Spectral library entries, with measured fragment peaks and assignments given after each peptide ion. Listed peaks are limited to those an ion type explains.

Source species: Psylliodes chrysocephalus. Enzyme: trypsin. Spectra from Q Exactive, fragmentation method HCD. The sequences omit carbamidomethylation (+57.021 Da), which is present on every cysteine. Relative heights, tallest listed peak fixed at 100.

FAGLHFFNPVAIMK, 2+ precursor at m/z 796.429
110.072/35.96 <immonium H>, 120.081/25.46 <immonium F>, 129.102/38.11 <y1-H2O>, 130.086/29.32 <y1-NH3>, 147.113/53.66 <y1>, 157.134/6.79 <int(AI-CO)>
169.133/14.12 <int(PV-CO)>, 185.128/7.16 <int(AI)>, 191.118/10.43 <a2>, 197.129/6.37 <int(PV)>, 219.113/17.86 <b2>, 257.139/5.26 <int(HF-CO)>
260.145/11.18 <y2-H2O>, 268.165/12.56 <int(PVA)>, 276.134/57.18 <b3>, 278.153/100.00 <y2>, 285.134/15.84 <int(HF)>, 308.171/8.65 <int(GLH)>
361.224/18.48 <a4>, 381.251/6.99 <int(PVAI)>, 389.223/5.53 <b4>, 391.238/29.96 <y3>, 462.279/29.81 <y4>, 467.731/11.88 <b8++>
498.282/31.64 <a5>, 507.743/5.72 <b9-NH3++>, 516.258/36.60 <b9++>, 526.277/36.82 <b5>, 546.244/6.66 <int(HFFN)>, 565.793/20.23 <b10++>
601.313/21.15 <b11++>, 602.320/54.93 <y10++>, 645.350/12.72 <a6>, 658.397/26.54 <y6>, 658.863/6.07 <y11++>, 673.345/26.93 <b6>
687.375/12.56 <y12++>, 722.893/10.08 <y13++>, 772.439/12.79 <y7>, 820.409/13.62 <b7>, 919.508/31.54 <y8>, 934.457/66.80 <b8>
1066.575/39.26 <y9>, 1130.581/17.04 <b10>, 1201.616/46.58 <b11>, 1203.631/35.52 <y10>, 1314.700/20.37 <b12>
How sure: 99%

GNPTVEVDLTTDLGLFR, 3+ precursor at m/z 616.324
155.045/15.84 <b2-NH3>, 171.113/11.90 <int(LG)>, 172.072/25.17 <b2>, 173.129/11.50 <int(TV-CO)>, 175.120/16.56 <y1>, 181.098/12.15 <int(PT-H2O)>
183.113/7.29 <int(TV-H2O)>, 199.108/15.58 <int(PT)>, 201.123/46.58 <int(TV)>, 217.082/9.33 <int(TD)>, 229.118/20.28 <int(VE)>, 280.165/14.61 <int(PTV-H2O)>
298.177/8.48 <int(PTV)>, 305.160/9.30 <y2-NH3>, 312.155/6.97 <int(TVE-H2O)>, 318.131/6.97 <int(TTD)>, 322.187/15.14 <y2>, 330.168/8.07 <int(TVE)>
344.147/7.32 <int(EVD)>, 352.161/13.76 <b4-H2O>, 427.220/22.80 <int(PTVE)>, 435.273/11.05 <y3>, 451.230/13.23 <b5-H2O>, 452.218/10.64 <b5-NH3>
492.293/100.00 <y4>, 526.285/7.40 <int(PTVEV)>, 581.256/7.07 <b6-NH3>, 598.287/9.30 <b6>, 605.379/68.80 <y5>, 641.314/32.23 <int(PTVEVD)>
697.356/7.43 <b7>, 720.404/58.50 <y6>, 812.378/5.88 <b8>, 821.454/61.72 <y7>, 886.474/12.48 <y16-H2O++>, 922.501/40.09 <y8>
1035.569/7.88 <y9>, 1150.615/12.92 <y10>, 1249.685/6.20 <y11>
How sure: 99%

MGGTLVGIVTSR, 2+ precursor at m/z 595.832
86.097/69.49 <immonium L/I>, 104.053/23.20 <immonium M>, 175.119/30.26 <y1>, 189.069/10.34 <b2>, 246.091/8.36 <b3>, 329.130/13.17 <b4-H2O>
347.139/13.10 <b4>, 363.198/8.01 <y3>, 432.229/9.80 <a5>, 442.210/14.74 <b5-H2O>, 460.223/9.70 <b5>, 462.265/15.65 <y4>
541.282/7.84 <b6-H2O>, 575.352/9.01 <y5>, 632.373/100.00 <y6>, 731.441/54.40 <y7>, 844.521/21.33 <y8>, 1059.617/14.93 <y11>
How sure: 99%